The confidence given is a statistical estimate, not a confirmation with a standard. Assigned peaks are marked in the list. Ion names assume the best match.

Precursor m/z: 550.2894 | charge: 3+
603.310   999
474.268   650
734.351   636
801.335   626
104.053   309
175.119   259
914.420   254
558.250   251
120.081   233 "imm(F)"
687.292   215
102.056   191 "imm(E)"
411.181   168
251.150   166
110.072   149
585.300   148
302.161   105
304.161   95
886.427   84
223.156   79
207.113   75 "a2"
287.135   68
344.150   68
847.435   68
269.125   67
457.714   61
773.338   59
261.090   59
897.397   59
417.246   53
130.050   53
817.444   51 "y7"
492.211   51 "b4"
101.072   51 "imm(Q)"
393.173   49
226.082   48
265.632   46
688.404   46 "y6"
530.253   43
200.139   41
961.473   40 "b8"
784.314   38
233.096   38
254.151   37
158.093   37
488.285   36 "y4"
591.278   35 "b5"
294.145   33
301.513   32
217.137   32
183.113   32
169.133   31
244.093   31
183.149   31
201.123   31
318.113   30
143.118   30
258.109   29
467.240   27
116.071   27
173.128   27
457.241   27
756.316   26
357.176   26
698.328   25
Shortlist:
  SFQEVLQESIQNVK, probability 45%

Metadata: The proteins were cleaved with trypsin. How were the spectra acquired? On Q Exactive, using HCD.